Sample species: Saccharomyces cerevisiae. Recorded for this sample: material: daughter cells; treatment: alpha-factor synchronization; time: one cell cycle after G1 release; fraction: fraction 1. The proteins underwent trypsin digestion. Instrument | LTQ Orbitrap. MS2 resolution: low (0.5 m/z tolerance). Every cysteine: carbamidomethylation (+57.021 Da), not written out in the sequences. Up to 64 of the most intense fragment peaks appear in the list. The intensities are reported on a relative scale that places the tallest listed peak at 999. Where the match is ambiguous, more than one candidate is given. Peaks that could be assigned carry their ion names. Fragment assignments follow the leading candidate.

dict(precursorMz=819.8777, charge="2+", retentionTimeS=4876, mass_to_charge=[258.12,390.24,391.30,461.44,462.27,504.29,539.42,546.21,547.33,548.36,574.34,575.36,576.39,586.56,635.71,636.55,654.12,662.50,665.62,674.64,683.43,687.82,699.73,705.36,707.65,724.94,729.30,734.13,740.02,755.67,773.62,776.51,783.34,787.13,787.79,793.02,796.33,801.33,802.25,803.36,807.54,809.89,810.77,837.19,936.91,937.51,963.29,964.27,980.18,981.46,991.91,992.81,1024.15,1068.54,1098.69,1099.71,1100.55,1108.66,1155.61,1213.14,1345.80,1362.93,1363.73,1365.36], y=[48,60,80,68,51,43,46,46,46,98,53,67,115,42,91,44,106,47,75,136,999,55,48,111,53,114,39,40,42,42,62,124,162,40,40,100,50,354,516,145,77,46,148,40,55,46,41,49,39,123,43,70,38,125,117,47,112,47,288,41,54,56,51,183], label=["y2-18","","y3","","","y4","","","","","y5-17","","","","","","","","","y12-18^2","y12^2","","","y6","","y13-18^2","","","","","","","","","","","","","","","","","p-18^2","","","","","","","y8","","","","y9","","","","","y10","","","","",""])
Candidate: DGTPISSFENSIDEK
Posterior probability: 99%
Other contenders: nothing close
Elemental formula: C69H107N17O29 | Monoisotopic mass: 1637.7421 Da | Precursor error: -0.7 ppm | Matched intensity: 35% | Bond coverage: 7 of 14 | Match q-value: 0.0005 | Protein's organism: Saccharomyces cerevisiae